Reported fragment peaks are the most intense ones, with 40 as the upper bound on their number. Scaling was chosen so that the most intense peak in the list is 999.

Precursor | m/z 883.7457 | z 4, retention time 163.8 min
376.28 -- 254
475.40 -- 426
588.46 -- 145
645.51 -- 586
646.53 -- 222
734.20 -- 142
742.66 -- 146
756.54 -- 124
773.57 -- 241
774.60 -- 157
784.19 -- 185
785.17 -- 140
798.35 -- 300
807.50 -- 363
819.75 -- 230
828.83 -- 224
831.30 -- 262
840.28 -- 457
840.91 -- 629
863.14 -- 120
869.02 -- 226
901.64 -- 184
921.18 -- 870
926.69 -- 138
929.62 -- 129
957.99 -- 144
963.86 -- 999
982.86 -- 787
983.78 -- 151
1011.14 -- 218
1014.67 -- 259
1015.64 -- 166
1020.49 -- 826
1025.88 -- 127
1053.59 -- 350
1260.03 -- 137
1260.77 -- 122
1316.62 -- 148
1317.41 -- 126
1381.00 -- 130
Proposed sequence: none found
Neutral mass: 3530.954 Da

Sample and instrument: The material is from Homo sapiens. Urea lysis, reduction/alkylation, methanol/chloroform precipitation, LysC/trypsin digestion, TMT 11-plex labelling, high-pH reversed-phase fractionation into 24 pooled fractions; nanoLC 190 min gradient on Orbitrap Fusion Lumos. Experimental condition: run type: fraction series; strain: Jurkat; material: cells; health: T-cell acute lymphoblastic leukemia cell line; time: 4 hours; tmt channels: vehicle (DMSO) x3, ALV1 1 µM, ALV2 1 µM; fraction: 21. Proteolysis: trypsin. Tandem mass spectra were obtained on Orbitrap Fusion Lumos by means of CID fragmentation. Expect fragment mass errors of up to 0.5 m/z.